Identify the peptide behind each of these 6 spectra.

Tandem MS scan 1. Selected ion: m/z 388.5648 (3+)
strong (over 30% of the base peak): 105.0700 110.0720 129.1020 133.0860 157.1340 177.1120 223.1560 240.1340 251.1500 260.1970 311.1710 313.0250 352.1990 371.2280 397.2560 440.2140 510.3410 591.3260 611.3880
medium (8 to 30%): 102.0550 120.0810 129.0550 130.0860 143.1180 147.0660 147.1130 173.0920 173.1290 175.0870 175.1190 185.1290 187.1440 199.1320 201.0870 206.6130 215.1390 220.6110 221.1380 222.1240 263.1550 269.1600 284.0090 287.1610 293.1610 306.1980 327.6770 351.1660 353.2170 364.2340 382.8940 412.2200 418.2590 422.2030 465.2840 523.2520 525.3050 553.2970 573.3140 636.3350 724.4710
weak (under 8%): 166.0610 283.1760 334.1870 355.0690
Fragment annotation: imm E (102.0550), imm H (110.0720), y1-H2O (129.1020), y1-NH3 (130.0860), y1 (147.1130), y3++ (199.1320), b4++ (220.6110), b2-H2O (222.1240), b2 (240.1340), y2 (260.1970), a3 (283.1760), b3-H2O (293.1610), y5++ (306.1980), b3 (311.1710), b6++ (327.6770), internal TLH-H2O (334.1870), internal TLH (352.1990), internal LHL (364.2340), y3 (397.2560), a4 (412.2200), y7-H2O++ (418.2590), b4-H2O (422.2030), b4 (440.2140), internal ITLH (465.2840), y4 (510.3410), a5 (525.3050), b5 (553.2970), y5 (611.3880), b6-H2O (636.3350), y6 (724.4710)
Best match: [Gln->pyro-Glu]-QKAEITLHLK
Confidence in the match: 99%
PTMs: cyclisation to pyroglutamate on the N-terminus
Theoretical neutral mass: 1162.6710 Da
Intensity explained: 52%
Cleavages seen: 8 of 9
Protein match: Ribosome hibernation promoting factor (raiA, A0AAW9D015)
Position in protein: 53-62
Order not fixed by the main ion series: Q1-K2

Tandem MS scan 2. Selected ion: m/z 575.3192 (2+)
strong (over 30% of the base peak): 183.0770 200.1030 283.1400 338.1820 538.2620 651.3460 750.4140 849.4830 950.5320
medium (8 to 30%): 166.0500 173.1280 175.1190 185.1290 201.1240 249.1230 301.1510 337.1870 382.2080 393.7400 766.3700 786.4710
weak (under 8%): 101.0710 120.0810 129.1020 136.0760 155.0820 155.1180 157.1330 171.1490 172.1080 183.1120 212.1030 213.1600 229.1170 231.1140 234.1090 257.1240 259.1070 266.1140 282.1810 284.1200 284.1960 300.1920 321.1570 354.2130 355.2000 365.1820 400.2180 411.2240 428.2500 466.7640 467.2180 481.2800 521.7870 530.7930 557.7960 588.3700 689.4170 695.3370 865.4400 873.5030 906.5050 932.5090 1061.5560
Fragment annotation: imm Q (101.0710), imm Y (136.0760), internal LA-CO (157.1330), a2 (172.1080), internal TV-CO (173.1280), y1 (175.1190), b2-NH3 (183.0770), internal TV-H2O (183.1120), internal LA (185.1290), b2 (200.1030), internal TV (201.1240), internal VL (213.1600), internal TVV-H2O (282.1810), b3-H2O (283.1400), internal VLA (284.1960), internal TVV (300.1920), b3 (301.1510), y2-NH3 (321.1570), y2 (338.1820), b4-H2O (382.2080), b4 (400.2180), internal QTVV (428.2500), y8-H2O++ (466.7640), b5-H2O (481.2800), y9-H2O++ (530.7930), y4 (538.2620), y5 (651.3460), y6 (750.4140), y7 (849.4830), y8 (950.5320), y9-NH3 (1061.5560)
Best match: AQTVVLAEYR
Confidence in the match: 99%
PTMs: none
Theoretical neutral mass: 1148.6190 Da
Intensity explained: 78%
Cleavages seen: 7 of 9
Protein match: Large ribosomal subunit protein uL10 (rplJ, Q2SU17)
Position in protein: 22-31
Order not fixed by the main ion series: A1-Q2, A7-E8

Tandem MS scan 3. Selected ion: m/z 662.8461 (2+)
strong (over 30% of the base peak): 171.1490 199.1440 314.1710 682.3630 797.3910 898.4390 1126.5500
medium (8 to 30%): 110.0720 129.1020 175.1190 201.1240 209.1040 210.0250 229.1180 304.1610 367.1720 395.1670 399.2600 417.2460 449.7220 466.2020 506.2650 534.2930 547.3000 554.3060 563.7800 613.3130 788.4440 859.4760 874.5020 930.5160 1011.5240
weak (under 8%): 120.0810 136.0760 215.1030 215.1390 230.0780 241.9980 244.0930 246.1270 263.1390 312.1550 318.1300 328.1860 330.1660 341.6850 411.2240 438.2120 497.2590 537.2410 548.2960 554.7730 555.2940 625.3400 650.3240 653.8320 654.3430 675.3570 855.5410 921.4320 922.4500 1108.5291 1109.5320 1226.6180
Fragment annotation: imm H (110.0720), a2 (171.1490), y1 (175.1190), b2 (199.1440), internal DL-CO (201.1240), internal AH (209.1040), internal VD (215.1030), internal LT (215.1390), internal DL (229.1180), internal DGA (244.0930), y2 (304.1610), internal DLT-H2O (312.1550), b3 (314.1710), internal VDL (328.1860), internal DLT (330.1660), y6++ (341.6850), y3 (417.2460), y8++ (449.7220), y9-H2O++ (497.2590), y9++ (506.2650), y4 (554.3060), y10-H2O++ (554.7730), y10++ (563.7800), y11++ (613.3130), y5 (625.3400), y6 (682.3630), y7 (797.3910), y8 (898.4390), y9 (1011.5240), y10-H2O (1108.5291), y10-NH3 (1109.5320), y10 (1126.5500)
Best match: VVDLTDGAHIER
Confidence in the match: 99%
PTMs: none
Theoretical neutral mass: 1323.6783 Da
Intensity explained: 76%
Cleavages seen: 11 of 11
Protein match: Acetolactate synthase small subunit (ilvN, A0AAW9D0U6)
Position in protein: 73-84
Order not fixed by the main ion series: none

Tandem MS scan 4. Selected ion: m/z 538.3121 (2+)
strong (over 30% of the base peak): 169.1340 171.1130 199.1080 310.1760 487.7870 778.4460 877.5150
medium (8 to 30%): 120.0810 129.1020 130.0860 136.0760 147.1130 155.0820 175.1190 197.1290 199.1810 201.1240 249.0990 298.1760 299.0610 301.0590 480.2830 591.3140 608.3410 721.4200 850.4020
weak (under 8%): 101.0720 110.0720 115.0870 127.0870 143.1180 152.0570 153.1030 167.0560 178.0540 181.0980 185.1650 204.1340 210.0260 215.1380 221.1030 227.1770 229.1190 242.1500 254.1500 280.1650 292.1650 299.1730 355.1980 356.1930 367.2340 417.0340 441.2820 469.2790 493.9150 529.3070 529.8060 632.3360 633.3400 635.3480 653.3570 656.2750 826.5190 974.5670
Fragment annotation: imm Q (101.0720), y1-H2O (129.1020), y1-NH3 (130.0860), imm Y (136.0760), y1 (147.1130), internal PV-CO (169.1340), a2 (171.1130), b2-H2O (181.0980), internal PV (197.1290), b2 (199.1080), internal LQ (242.1500), internal PVG (254.1500), b3-H2O (280.1650), y2-H2O (292.1650), b3 (298.1760), internal GLQ (299.1730), y2 (310.1760), b4 (355.1980), internal GLQG (356.1930), internal PVGL (367.2340), y4 (480.2830), y9++ (487.7870), p-H2O++ (529.3070), p-H2O++ M+1 (529.8060), y5-NH3 (591.3140), y5 (608.3410), b7-H2O (635.3480), b7 (653.3570), y6 (721.4200), y7 (778.4460), y8 (877.5150), y9 (974.5670)
Best match: TPVGLQGIYK
Confidence in the match: 99%
PTMs: none
Theoretical neutral mass: 1074.6073 Da
Intensity explained: 74%
Cleavages seen: 9 of 9
Protein match: RNA-binding protein Hfq (hfq, A0AAW9CTJ1)
Position in protein: 50-59
Order not fixed by the main ion series: none

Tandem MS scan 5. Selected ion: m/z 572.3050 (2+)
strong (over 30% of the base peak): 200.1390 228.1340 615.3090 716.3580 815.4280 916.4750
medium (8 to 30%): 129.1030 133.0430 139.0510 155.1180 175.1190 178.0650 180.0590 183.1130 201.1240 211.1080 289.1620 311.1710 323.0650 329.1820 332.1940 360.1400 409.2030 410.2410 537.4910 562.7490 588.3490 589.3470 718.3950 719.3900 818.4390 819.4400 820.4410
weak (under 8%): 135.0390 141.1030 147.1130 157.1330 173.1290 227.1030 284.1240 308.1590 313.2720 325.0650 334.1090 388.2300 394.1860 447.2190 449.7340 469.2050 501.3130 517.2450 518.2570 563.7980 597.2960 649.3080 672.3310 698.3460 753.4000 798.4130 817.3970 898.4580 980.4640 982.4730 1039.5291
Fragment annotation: y1-H2O (129.1030), y1 (147.1130), internal TV-CO (173.1290), internal TV-H2O (183.1130), a2 (200.1390), internal TV (201.1240), b2-NH3 (211.1080), b2 (228.1340), internal PAD (284.1240), y6++ (308.1590), b3-H2O (311.1710), b3 (329.1820), y3 (332.1940), b4-H2O (410.2410), y4 (447.2190), y9-H2O++ (449.7340), internal PADGQ (469.2050), y5 (518.2570), y6-H2O (597.2960), y6 (615.3090), y7-H2O (698.3460), y7 (716.3580), y8 (815.4280), y9-H2O (898.4580), y9 (916.4750), b10-NH3 (980.4640)
Best match: NLTVTPADGQK
Confidence in the match: 99%
PTMs: none
Theoretical neutral mass: 1142.5932 Da
Intensity explained: 61%
Cleavages seen: 8 of 10
Protein match: ATP-dependent zinc metalloprotease FtsH (ftsH, A0AAW9CV88)
Position in protein: 58-68
Order not fixed by the main ion series: N1-L2, G9-Q10

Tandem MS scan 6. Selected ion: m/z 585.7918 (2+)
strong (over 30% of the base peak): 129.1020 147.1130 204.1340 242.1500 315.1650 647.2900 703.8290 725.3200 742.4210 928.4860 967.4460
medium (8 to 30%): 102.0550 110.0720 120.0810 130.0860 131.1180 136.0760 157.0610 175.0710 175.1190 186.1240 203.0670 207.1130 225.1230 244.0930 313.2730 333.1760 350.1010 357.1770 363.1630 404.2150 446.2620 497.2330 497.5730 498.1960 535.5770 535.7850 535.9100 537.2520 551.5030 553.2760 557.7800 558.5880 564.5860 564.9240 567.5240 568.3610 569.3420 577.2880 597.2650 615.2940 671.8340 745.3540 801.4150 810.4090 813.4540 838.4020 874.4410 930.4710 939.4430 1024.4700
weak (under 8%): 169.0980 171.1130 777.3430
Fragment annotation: imm E (102.0550), y1-H2O (129.1020), y1-NH3 (130.0860), y1 (147.1130), y2-H2O (186.1240), y2 (204.1340), y3-H2O (315.1650), y3 (333.1760), b6++ (363.1630), y4 (446.2620), b4 (498.1960), b5 (597.2650), b6 (725.3200), a7 (810.4090), b7 (838.4020), b8 (967.4460), b9 (1024.4700)
Best match: [Gln->pyro-Glu]-QRDDVQIEGK
Confidence in the match: 90%
PTMs: cyclisation to pyroglutamate on the N-terminus
Theoretical neutral mass: 1169.5677 Da
Intensity explained: 36%
Cleavages seen: 6 of 9
Protein match: Malate synthase (aceB, A0AAW9D5F1)
Position in protein: 393-402
Order not fixed by the main ion series: Q1-D4

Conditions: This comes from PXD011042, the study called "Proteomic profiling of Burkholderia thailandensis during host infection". Species listed for the study: Homo sapiens and Burkholderia thailandensis. Click reaction with biotin-alkyne and streptavidin enrichment; short SDS-PAGE lane cut into 10 bands, in-gel trypsin digestion; nanoLC C18 coupled to Q Exactive, data-dependent top-15, label-free spectral counting. The proteins were cleaved with trypsin. Spectra from Q Exactive.